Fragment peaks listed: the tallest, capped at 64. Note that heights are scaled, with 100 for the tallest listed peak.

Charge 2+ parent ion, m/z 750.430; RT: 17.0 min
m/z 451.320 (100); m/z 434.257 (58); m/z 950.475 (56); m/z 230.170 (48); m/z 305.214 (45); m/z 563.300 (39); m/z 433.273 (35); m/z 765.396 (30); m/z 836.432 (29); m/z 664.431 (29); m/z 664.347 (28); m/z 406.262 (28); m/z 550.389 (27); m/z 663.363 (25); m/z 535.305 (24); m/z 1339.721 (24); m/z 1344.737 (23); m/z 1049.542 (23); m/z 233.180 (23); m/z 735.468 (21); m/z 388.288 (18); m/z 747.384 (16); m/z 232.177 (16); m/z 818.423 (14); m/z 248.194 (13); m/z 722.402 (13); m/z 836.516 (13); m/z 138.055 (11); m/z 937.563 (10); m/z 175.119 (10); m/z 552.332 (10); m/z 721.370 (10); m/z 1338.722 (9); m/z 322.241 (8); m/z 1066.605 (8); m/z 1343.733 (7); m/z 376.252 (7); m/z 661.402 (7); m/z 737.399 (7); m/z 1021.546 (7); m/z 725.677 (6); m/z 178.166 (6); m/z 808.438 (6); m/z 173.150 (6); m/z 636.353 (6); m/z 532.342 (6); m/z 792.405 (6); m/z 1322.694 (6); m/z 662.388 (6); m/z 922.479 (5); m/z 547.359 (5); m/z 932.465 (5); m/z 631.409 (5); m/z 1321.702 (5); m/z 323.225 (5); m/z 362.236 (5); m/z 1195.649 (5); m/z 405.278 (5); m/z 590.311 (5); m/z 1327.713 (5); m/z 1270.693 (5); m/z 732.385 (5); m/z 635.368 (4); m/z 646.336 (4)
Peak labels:
451.32: y1+
550.39: y2+
664.43: y3+
735.47: y4+
836.52: y5+
937.56: y6+
1066.61: y7+
434.26: b1+
563.30: b2+
664.35: b3+
765.40: b4+
836.43: b5+
950.48: b6+
1049.54: b7+
646.34: b3-H2O+
747.38: b4-H2O+
818.42: b5-H2O+
932.47: b6-H2O+
406.26: a1+
535.31: a2+
636.35: a3+
737.40: a4+
808.44: a5+
922.48: a6+
1021.55: a7+
305.21: tag ion
Top hit: (+304.21)-EETTANVK(+304.21)
Est. probability: 0.99
Other possibilities: n/a
Modifications: a TMTpro tag on the N-terminus and a TMTpro tag on K8
Elemental formula: C52[13C]14H112N12[15N]4O22
Monoisotopic mass: 1498.8488 Da
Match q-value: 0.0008
Residues the ladder does not order: none

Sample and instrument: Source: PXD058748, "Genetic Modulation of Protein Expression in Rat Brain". This one is from Rattus norvegicus. Sample conditions: material: whole brain. The proteins underwent trypsin digestion. MS2 spectra: HCD, acquired on Orbitrap Fusion.